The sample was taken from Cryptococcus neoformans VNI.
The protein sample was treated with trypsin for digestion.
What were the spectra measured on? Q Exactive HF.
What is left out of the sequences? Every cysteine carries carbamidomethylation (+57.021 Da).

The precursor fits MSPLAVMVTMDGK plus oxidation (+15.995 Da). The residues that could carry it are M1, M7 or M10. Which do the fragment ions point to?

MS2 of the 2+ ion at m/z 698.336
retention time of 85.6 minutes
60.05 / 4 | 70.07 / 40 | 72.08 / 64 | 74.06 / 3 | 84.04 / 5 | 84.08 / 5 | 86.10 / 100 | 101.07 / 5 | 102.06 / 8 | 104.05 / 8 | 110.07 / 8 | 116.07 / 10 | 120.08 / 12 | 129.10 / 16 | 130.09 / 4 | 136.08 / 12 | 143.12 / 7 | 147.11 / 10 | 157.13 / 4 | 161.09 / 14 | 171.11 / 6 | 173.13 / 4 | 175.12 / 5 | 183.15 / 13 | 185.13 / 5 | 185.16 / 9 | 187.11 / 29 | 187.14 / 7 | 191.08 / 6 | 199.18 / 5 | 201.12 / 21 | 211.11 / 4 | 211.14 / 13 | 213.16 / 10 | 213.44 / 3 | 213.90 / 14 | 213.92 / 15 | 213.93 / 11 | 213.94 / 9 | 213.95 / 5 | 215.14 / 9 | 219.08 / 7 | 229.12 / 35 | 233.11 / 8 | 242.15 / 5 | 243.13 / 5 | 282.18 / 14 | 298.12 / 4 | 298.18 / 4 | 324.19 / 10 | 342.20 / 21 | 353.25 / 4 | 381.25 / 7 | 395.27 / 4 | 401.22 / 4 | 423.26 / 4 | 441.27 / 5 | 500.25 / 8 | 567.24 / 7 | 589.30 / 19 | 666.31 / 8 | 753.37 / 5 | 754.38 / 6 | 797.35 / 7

The position is M10, as in MSPLAVMVTM(+15.99)DGK. The assignment to M10 agrees with y5 at 567.24 and y6 at 666.31, while the assignment to M7 does not. When tested against b5 at 500.25, y11^2 at 589.30 and y6 at 666.31, the placement at M10 holds and the placement at M1 does not.

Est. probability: 0.99
Assignments: 60.05 is imm. S, 70.07 is imm. P, 72.08 is imm. V, 74.06 is imm. T, 84.08 is imm. K-NH3, 86.10 is imm. L/I, 104.05 is imm. M, 129.10 is y1-H2O, 130.09 is y1-NH3, 143.12 is AV-CO internal, 147.11 is y1, 157.13 is LA-CO internal, 171.11 is AV internal, 173.13 is VT-CO internal, 183.15 is PL-CO internal, 185.13 is LA internal, 187.11 is y2-NH3, 191.08 is a2, 201.12 is VT internal, 211.14 is PL internal, 219.08 is b2, 282.18 is PLA internal, 298.12 is b3-H2O, 298.18 is SPL internal, 381.25 is PLAV internal, 401.22 is AVMV internal, 500.25 is b5, 567.24 is y5, 589.30 is y11^2, 666.31 is y6, 797.35 is y7